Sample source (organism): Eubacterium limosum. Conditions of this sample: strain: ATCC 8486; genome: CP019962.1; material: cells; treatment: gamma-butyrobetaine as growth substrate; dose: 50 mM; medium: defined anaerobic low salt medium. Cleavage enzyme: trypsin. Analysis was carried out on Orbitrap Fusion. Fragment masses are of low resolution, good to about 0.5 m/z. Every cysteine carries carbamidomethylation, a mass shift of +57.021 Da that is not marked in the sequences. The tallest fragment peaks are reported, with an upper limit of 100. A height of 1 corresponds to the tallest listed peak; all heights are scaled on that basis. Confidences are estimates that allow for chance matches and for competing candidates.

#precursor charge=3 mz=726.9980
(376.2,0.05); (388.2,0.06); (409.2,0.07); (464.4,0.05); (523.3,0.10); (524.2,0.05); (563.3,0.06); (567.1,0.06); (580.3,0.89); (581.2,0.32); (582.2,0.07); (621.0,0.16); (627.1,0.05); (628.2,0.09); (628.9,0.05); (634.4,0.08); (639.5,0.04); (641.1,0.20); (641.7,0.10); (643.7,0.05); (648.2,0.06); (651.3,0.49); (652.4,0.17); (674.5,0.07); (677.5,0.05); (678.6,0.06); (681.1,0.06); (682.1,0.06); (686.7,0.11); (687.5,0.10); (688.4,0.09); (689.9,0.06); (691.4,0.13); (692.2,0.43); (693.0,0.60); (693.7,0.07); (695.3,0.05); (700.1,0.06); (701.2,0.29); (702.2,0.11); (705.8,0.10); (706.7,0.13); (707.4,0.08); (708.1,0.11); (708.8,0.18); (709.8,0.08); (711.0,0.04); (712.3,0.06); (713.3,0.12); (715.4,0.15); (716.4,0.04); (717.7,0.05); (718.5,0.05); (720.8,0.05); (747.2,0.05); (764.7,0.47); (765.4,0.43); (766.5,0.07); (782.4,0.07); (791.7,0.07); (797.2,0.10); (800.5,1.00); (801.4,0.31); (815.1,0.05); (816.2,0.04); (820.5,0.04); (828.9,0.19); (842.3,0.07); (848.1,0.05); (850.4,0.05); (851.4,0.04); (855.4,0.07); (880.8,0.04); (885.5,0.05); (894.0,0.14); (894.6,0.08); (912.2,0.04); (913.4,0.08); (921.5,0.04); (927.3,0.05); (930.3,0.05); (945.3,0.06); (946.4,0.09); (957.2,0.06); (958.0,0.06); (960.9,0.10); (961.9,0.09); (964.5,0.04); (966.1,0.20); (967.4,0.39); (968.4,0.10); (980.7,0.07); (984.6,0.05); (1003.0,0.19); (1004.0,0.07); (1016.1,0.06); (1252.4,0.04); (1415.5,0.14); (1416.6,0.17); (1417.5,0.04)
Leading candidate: TFAFGYEESYGYLAGNYAR
Conf.: firm
Other candidates: none in contention
Modifications: none
Elemental formula: C102H135N23O31
Calculated mass: 2177.9694 Da
Share of listed intensity explained: 37%
Bonds covered: 11 of 18
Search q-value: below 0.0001
Neutral mass: 2177.972 Da
Order taken from the database: T1-F2, A3-E8, S9-Y10
Peaks accounted for:
409.2 → y3
523.3 → y4
580.3 → y5
651.3 → y6
984.6 → y9
966.1 → y17^2
945.3 → b8
1252.4 → b11
1415.5 → b12
708.1 → b12^2
800.5 → b14^2
967.4 → b17^2
1003.0 → b18^2
563.3 → y5-17
764.7 → b13^2 or y7
581.2 → y5 iso1
652.4 → y6 iso1